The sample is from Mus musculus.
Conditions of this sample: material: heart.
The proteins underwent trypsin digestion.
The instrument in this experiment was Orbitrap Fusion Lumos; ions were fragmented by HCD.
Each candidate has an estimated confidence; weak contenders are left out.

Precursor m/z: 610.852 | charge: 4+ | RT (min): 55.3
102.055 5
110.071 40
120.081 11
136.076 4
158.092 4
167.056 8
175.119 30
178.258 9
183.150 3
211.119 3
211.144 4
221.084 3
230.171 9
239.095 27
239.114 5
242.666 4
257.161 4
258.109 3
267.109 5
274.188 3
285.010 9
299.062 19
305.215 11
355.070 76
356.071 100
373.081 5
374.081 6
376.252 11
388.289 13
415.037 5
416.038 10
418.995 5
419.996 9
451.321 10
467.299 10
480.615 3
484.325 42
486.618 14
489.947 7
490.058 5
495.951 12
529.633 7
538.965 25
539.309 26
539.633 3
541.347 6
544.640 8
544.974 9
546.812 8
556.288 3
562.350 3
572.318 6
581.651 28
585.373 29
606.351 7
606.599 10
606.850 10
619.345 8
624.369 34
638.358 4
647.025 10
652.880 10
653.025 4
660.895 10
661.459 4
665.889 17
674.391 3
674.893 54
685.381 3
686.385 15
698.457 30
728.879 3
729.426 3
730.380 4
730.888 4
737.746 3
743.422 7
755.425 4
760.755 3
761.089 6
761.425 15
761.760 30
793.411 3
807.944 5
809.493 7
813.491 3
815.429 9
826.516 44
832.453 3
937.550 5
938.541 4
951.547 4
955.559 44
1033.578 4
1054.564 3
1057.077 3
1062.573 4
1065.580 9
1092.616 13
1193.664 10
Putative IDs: {"[+304.2071]-AYFEK[+304.2071]THEQLTPLVR": 0.99}
Modified residues: a TMTpro tag on the N-terminus and a TMTpro tag on K5
Molecular formula: C100[13C]14H180N24[15N]4O30
Calculated monoisotopic mass: 2439.3771 Da
Intensity explained: 54%
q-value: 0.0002
Source protein: Apolipoprotein A-II (Apoa2, P09813)
Position in protein: 63-77
Protein's organism: Mus musculus
Observed mass: 2439.379 Da
Residues whose order the peaks leave open: none
Marked peaks:
102.055 → imm E
110.071 → imm H
120.081 → imm F
136.076 → imm Y
158.092 → y(1)-NH3
175.119 → y(1)
183.150 → internal PL-CO
211.119 → internal TH-CO
211.144 → internal PL
239.114 → internal TH
242.666 → y(4)^2
257.161 → y(2)-NH3
258.109 → internal EQ
267.109 → internal HE
274.188 → y(2)
305.215 → tag ion
376.252 → b(1)
467.299 → y(4)-NH3
484.325 → y(4)
495.951 → b(7)^3
538.965 → b(8)^3
546.812 → y(9)^2
562.350 → internal EK[+304.2071]
581.651 → b(9)^3
585.373 → y(5)
606.351 → parent-H2O^4
606.599 → parent-NH3^4
606.850 → parent-NH3^4 M+1
619.345 → b(10)^3
624.369 → b(5)^2
653.025 → b(11)^3
665.889 → b(6)-H2O^2
674.893 → b(6)^2
685.381 → b(12)^3
686.385 → b(3)
698.457 → y(6)
743.422 → b(7)^2
807.944 → b(8)^2
809.493 → y(7)-NH3
813.491 → y(11)^2
815.429 → b(4)
826.516 → y(7)
937.550 → y(8)-H2O
938.541 → y(8)-NH3
951.547 → y(13)^2
955.559 → y(8)
1092.616 → y(9)
1193.664 → y(10)